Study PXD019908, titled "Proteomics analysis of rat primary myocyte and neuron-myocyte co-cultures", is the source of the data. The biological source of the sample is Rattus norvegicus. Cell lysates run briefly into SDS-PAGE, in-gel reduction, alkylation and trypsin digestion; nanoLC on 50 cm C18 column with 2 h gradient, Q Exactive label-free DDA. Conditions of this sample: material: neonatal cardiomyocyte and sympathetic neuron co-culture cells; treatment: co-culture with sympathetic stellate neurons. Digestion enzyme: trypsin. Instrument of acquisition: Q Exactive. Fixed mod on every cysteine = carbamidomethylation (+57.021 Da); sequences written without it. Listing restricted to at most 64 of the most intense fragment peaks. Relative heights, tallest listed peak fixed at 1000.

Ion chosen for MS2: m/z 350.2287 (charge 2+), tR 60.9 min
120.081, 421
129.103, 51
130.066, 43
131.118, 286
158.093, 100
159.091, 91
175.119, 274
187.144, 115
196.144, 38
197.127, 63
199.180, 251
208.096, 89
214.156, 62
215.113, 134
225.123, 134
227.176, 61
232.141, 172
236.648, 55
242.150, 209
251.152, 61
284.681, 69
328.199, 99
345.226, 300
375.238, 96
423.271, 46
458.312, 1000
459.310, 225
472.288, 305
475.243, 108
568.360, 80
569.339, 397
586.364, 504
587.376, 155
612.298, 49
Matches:
* LAGLLGR (confidence 0.35)
* LAGLIGR (confidence 0.35)
* LAGLGLR (confidence 0.20)
Annotated peaks, taking the likeliest candidate: [(158.093, "y1-NH3"), (175.119, "y1"), (199.180, "int(LL-CO)"), (214.156, "a3"), (215.113, "y2-NH3"), (227.176, "int(LL)"), (232.141, "y2"), (242.150, "b3"), (328.199, "y3-NH3"), (345.226, "y3"), (458.312, "y4"), (569.339, "y6-NH3"), (586.364, "y6")]